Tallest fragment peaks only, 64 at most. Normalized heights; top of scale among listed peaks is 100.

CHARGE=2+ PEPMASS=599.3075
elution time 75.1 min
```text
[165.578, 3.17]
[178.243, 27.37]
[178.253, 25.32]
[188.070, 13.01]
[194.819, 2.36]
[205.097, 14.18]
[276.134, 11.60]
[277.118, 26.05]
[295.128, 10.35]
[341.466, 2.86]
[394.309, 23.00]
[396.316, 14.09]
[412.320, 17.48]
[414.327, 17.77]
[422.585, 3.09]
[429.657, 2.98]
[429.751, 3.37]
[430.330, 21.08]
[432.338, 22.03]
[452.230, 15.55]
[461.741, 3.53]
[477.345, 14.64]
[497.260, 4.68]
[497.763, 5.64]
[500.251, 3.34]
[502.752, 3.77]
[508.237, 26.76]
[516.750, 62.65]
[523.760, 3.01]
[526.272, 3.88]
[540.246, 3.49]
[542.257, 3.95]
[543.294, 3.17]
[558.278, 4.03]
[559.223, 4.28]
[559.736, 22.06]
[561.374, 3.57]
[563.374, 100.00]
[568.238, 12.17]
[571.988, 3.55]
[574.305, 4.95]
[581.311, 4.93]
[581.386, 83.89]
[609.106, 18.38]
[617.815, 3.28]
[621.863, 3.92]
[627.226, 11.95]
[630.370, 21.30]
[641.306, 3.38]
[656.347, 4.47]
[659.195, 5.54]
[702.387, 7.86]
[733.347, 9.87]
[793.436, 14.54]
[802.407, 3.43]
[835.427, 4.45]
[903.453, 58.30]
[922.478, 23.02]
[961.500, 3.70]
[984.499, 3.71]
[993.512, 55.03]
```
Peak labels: 205.097: y1, 276.134: y2, 568.238: y4, 984.499: y7, 630.370: b5, 793.436: b6, 922.478: b7, 461.741: b7²⁺, 993.512: b8, 497.260: b8²⁺, 497.763: b8²⁺ 13C
Likeliest peptide: NVRFIYEAW
Confidence: 0.99
Chemical formula: C58H80N14O14 | Theoretical neutral mass: 1196.5978 Da | Precursor error: +2.2 ppm | Backbone bonds with an ion: 5 of 8 | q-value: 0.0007 | From protein: Mapk-regulated corepressor-interacting protein 1 (MCRIP1, C9JLW8) | Taxon: Homo sapiens | Stretches of unproven order: N1-V2, R3-I5

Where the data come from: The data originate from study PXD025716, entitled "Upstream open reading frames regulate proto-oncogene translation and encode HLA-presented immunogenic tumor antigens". Sampled organism(s): Homo sapiens. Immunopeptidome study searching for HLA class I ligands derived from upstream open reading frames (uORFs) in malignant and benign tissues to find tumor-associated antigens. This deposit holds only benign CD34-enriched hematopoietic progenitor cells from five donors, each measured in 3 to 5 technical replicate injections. HLA class I immunoaffinity purification with pan-HLA antibody W6/32 from CD34-enriched progenitor cells; peptides separated on 25 cm PepMap nano-LC column, 90 min gradient, Orbitrap Fusion Lumos, data-dependent top-speed CID, m/z 400–650. Recorded for this sample: material: CD34-enriched hematopoietic progenitor cells from mobilized blood; clinical group: benign (no hematological malignancy); extract: HLA class I peptides (W6/32 immunoaffinity); method: nano-LC-MS/MS, Orbitrap Fusion Lumos, CID, positive. The peptides under study were measured in the absence of a protease digestion step. Method used for fragmentation: CID.